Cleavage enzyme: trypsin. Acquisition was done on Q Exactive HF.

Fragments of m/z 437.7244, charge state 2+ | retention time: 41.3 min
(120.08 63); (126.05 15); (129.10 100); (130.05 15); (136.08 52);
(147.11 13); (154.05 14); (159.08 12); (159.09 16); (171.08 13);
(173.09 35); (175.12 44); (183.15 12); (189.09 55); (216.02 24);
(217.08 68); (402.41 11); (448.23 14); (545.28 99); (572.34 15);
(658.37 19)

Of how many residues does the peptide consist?
A total of 7 residues.

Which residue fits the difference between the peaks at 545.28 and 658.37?
The separation is 113.09, consistent with leucine or isoleucine (L/I) at residue mass 113.08.

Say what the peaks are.
175.12,y1
448.23,y3
545.28,y4
658.37,y5
217.08,b2
189.09,a2
159.09,imm(W)

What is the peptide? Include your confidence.
SEIPSWR
ID confidence: strong, 95%

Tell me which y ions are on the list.
y1, y3, y4 and y5.

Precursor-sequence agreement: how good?
m/z calculated: 437.7245. Resulting error: -0.3 ppm.

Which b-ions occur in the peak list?
b2.